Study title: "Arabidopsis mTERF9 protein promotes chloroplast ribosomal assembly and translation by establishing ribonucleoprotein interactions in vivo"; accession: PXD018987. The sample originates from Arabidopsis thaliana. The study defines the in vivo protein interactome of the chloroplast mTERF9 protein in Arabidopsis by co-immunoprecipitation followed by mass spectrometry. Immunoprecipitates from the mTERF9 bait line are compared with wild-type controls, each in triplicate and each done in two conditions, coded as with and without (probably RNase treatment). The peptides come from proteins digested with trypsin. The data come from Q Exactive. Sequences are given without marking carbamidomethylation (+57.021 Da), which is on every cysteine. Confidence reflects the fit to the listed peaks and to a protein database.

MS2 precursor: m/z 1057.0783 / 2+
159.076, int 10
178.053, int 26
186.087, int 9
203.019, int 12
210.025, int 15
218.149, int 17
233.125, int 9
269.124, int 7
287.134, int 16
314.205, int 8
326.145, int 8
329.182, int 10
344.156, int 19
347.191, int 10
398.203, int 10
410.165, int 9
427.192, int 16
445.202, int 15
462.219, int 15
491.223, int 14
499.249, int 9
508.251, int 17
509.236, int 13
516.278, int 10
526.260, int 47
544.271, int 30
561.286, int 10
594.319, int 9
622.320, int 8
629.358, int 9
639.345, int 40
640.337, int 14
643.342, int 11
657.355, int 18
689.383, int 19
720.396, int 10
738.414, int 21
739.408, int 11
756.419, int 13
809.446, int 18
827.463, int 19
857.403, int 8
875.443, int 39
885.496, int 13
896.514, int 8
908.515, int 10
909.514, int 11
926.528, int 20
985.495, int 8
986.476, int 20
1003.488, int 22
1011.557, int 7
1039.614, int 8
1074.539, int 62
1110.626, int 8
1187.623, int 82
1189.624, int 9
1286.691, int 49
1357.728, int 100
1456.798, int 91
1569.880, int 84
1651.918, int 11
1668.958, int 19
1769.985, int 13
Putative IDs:
#1 GTGQTVIVAVLAQGEKVDEAK, probability 0.99
PTMs: none; Monoisotopic mass: 2112.1426 Da; Bond coverage: 15 of 20
Ions assigned: 218.149: y2, 347.191: y3, 462.219: y4, 561.286: y5, 689.383: y6, 875.443: y8, 1074.539: y10, 1187.623: y11, 594.319: y11 2+, 1286.691: y12, 1357.728: y13, 1456.798: y14, 1569.880: y15, 1668.958: y16, 1769.985: y17, 885.496: y17 2+, 159.076: b2, 344.156: b4, 445.202: b5, 544.271: b6, 657.355: b7, 756.419: b8, 827.463: b9, 926.528: b10, 1039.614: b11, 1651.918: b17, 329.182: y3-H2O, 985.495: y9-H2O, 986.476: y9-NH3, 720.396: y14-NH3 2+, 326.145: b4-H2O, 427.192: b5-H2O, 526.260: b6-H2O, 639.345: b7-H2O, 738.414: b8-H2O, 809.446: b9-H2O, 908.515: b10-H2O, 516.278: a6, 629.358: a7, 186.087: int. GQ, 269.124: int. TGQ-H2O, 287.134: int. TGQ, 314.205: int. TVI, 909.514: b10-H2O isotope